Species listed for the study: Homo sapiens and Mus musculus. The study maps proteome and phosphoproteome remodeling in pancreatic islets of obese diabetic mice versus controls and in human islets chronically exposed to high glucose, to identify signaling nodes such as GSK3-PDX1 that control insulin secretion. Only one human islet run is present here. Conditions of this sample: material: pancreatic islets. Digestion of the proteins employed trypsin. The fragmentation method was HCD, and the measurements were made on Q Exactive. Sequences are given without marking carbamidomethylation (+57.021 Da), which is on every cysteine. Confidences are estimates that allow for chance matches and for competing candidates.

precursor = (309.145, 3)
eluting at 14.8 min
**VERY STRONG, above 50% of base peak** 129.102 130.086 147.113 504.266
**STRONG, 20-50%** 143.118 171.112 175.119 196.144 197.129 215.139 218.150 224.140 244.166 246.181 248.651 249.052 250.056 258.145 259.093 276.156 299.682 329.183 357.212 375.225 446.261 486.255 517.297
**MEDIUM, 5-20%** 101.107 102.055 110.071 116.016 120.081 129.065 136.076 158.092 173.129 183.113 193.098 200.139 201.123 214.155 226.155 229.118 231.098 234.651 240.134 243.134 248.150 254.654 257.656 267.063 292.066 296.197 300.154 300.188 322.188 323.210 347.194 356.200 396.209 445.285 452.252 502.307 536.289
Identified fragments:
175.119,y(1) +R
322.188,y(2) +F
200.139,b(2) +KA
329.183,b(3) +E
158.092,y(1)-NH3
183.113,b(2)-NH3
101.107,a(1)
102.055,imm E
120.081,imm F
Best candidate: KAEDCFR - highly likely, 90%
Elemental formula: C38H60N12O13S | Backbone bonds with an ion: 4 of 6 | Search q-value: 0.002 | Order taken from the database: K1-A2, D4-C5